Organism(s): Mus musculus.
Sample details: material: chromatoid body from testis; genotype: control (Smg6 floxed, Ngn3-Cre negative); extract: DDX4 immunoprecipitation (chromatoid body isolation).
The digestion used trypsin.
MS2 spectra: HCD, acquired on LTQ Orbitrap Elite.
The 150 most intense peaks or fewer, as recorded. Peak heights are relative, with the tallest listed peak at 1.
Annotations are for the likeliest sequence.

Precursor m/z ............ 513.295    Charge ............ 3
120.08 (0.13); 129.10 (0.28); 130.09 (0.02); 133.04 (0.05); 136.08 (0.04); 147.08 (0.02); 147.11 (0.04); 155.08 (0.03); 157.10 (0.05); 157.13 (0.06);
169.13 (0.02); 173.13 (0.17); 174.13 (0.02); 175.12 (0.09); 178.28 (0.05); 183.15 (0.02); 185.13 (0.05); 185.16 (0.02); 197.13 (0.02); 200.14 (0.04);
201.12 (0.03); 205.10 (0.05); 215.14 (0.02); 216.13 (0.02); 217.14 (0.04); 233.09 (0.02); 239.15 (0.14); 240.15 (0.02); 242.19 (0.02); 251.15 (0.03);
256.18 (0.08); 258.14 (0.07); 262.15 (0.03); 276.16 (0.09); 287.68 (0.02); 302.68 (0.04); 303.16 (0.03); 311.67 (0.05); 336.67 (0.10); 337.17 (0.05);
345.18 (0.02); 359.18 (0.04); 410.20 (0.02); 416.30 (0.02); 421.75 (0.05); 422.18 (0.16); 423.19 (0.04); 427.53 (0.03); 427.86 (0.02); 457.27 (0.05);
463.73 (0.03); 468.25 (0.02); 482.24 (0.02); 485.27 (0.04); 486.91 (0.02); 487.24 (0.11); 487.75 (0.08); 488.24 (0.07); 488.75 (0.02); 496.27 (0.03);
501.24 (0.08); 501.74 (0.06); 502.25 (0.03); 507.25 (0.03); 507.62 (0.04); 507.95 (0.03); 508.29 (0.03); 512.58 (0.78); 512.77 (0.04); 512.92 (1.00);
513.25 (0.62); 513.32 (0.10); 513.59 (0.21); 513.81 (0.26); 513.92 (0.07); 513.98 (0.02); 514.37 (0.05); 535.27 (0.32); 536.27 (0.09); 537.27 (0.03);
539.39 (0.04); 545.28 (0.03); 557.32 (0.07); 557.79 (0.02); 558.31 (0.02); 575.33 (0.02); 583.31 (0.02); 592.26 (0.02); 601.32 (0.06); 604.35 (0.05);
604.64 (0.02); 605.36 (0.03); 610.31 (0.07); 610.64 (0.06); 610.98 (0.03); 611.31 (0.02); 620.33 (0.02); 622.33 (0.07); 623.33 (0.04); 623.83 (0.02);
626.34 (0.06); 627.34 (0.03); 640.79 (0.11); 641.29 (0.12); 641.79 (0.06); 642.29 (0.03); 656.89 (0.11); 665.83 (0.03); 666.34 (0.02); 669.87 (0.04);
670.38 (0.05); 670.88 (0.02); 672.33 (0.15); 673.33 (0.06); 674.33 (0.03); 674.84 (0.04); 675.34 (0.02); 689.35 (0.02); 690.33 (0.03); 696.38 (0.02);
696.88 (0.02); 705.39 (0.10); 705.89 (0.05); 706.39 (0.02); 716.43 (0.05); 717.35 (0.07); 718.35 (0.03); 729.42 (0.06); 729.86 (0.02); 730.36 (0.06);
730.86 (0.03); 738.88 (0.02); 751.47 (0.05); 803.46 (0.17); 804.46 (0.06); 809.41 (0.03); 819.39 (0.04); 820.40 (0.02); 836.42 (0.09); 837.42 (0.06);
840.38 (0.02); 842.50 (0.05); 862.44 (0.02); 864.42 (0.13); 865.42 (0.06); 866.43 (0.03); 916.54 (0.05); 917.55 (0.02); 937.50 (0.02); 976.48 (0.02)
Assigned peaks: 175.12 (y1 +R), 716.43 (y6), 803.46 (y7 +S), 916.54 (y8 +L), 620.33 (y11 2+ +ADH), 669.87 (y12 2+ +V), 705.39 (y13 2+ +A), 200.14 (b2 +KA), 485.27 (b5 +VAD), 622.33 (b6 +H), 311.67 (b6 2+), 696.38 (y13-H2O 2+), 696.88 (y13-NH3 2+), 468.25 (b5-NH3), 303.16 (b6-NH3 2+), 507.62 (precursor-NH3 3+), 507.95 (precursor-NH3 3+ iso1), 623.33 (b6 iso1), 670.38 (y12 2+ iso1), 670.88 (y12 2+ iso2), 705.89 (y13 2+ iso1), 706.39 (y13 2+ iso2), 804.46 (y7 iso1), 917.55 (y8 iso1)
Likeliest peptide: KAVADHLSSDLILR
Confidence: 90%
Explained intensity: 11% | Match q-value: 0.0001 | From protein: RNA helicase (Ddx43, D3Z6P9) | Position in protein: 495-508 | Neutral mass: 1536.863 Da | Order not fixed by the main ion series: A4-D5, S9-L13
Likely also present: VRPGFC[Carbamidomethyl]FHLC[Carbamidomethyl]SR/3 at m/z 512.58, with 256.18 (b2), 262.15 (y2), 422.18 (y3), 535.27 (y4), 557.32 (b5), 672.33 (y5), 717.35 (b6), 819.39 (y6), 864.42 (b7)